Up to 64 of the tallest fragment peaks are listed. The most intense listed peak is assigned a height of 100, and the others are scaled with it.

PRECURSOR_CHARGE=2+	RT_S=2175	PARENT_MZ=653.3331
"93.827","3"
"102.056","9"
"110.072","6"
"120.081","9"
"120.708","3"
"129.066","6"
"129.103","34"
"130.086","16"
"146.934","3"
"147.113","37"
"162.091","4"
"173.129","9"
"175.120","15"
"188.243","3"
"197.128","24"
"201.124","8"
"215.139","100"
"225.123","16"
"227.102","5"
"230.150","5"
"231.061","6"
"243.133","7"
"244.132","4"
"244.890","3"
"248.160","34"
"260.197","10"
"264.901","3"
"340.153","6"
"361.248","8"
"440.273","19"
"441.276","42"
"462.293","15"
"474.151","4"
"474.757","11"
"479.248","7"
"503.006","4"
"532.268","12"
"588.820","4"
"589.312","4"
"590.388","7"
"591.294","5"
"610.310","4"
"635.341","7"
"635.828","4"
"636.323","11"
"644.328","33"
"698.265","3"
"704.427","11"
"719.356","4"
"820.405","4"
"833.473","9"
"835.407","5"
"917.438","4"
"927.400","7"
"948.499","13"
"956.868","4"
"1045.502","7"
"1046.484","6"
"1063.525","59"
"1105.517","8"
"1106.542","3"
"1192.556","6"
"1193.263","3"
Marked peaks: 147.11 -> y1, 248.16 -> y2, 361.25 -> y3, 462.29 -> y4, 590.39 -> y5, 704.43 -> y6, 833.47 -> y7, 948.50 -> y8, 474.76 -> y8++, 1063.53 -> y9, 532.27 -> y9++, 243.13 -> b2, 129.10 -> y1-H2O, 130.09 -> y1-NH3, 230.15 -> y2-H2O, 225.12 -> b2-H2O, 340.15 -> b3-H2O, 698.27 -> b6-H2O, 927.40 -> b8-H2O, 102.06 -> a1, 215.14 -> a2, 644.33 -> precursor-H2O++, 231.06 -> DD internal
Match: EIDDENKTLTK
Confidence in the match: secure, 99%
Elemental formula: C54H92N14O23
Calculated monoisotopic mass: 1304.6460 Da
Error: +4.3 ppm
Matched intensity: 62%
Backbone bonds with an ion: 9 of 10
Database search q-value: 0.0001

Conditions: Sample organism: Arabidopsis thaliana. Experimental condition: material: seedlings; time: 8 days growth, 6 h biotin labelling; medium: liquid medium; extract: streptavidin-purified biotinylated proteins, on-bead trypsin digest. Protein digestion was performed with trypsin. Instrument for these spectra: Q Exactive Plus.